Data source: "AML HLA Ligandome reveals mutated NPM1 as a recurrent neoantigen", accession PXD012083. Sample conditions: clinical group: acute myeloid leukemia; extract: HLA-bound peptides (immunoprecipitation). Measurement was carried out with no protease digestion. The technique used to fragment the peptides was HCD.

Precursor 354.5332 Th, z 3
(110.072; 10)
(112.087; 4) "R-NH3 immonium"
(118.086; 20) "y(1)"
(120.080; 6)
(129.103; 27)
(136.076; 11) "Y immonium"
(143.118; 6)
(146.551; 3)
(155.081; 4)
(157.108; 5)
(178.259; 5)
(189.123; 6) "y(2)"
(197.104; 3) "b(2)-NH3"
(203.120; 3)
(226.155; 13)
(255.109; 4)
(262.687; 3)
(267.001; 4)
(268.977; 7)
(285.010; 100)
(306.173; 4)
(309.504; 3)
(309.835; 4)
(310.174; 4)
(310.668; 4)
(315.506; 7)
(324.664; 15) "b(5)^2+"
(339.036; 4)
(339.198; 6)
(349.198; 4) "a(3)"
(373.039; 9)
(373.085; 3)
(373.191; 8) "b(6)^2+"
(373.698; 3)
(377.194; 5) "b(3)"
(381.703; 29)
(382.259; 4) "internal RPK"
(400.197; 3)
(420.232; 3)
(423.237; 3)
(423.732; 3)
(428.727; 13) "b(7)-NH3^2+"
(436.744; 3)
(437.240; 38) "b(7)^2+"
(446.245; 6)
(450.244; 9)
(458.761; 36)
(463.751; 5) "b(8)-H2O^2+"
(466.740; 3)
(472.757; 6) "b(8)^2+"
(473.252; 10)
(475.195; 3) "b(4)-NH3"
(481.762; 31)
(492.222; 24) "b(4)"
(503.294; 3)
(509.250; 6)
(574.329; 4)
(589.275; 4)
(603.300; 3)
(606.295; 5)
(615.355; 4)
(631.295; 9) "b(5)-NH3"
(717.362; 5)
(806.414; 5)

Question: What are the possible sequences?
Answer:
1. RGYDRPKAV [0.99]

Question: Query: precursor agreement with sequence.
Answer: That is an error of 0.0 ppm, since the calculated m/z is 354.5332.

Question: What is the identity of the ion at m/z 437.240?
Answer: The signal at m/z 437.240 is annotated b(7)^2+: the first 7 residues (RGYDRPK), charge 2+.

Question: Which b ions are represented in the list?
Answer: b3, b4, b5, b6, b7 and b8.

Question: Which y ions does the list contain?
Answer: y1 and y2.